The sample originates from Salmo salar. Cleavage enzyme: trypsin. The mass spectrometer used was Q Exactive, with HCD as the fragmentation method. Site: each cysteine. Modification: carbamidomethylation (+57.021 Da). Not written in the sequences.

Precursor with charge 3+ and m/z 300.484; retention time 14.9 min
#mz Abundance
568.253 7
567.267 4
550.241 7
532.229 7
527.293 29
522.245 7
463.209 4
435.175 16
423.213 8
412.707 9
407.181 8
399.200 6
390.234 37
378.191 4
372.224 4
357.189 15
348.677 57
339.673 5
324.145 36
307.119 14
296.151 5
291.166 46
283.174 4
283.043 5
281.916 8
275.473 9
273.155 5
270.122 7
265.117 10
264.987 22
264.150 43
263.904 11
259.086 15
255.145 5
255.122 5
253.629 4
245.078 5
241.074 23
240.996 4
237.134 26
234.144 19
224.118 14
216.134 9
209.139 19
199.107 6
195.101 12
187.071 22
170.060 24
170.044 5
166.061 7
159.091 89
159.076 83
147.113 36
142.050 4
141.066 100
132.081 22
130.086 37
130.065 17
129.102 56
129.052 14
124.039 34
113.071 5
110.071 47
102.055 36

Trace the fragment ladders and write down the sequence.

The precursor is at m/z 300.484, its charge is 3+, and its neutral mass is 898.430 Da.

Reading the y ions from the C-terminus, with water plus a proton (19.018) as the start:
y1 147.113: +128.095 = K
y2 234.144: +87.031 = S
y3 291.166: +57.022 = G
y4 390.234: +99.068 = V
y5 527.293: +137.059 = H
From the last y ion to the intact peptide (MH+): 372.14 = a gap consistent with W + W

These singly charged ions give only part of the sequence: [372.14 Da]HVGSK.

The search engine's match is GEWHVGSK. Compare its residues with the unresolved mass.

Gap 372.14 -> GEW (372.143)
Whole peptide: calculated 898.430 Da, measured 898.430.

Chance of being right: 0.99
What each peak is:
102.055,imm(E)
110.071,imm(H)
129.102,y1-H2O
130.086,y1-NH3
147.113,y1
159.076,a2
159.091,imm(W)
187.071,b2
209.139,int HV-CO
216.134,y2-H2O
234.144,y2
237.134,int HV
255.145,y5-H2O²⁺
264.150,y5²⁺
273.155,y3-H2O
291.166,y3
296.151,int WH-CO
324.145,int WH
348.677,y6-NH3²⁺
357.189,y6²⁺
372.224,y4-H2O
390.234,y4
412.707,y7-H2O²⁺
423.213,int WHV
527.293,y5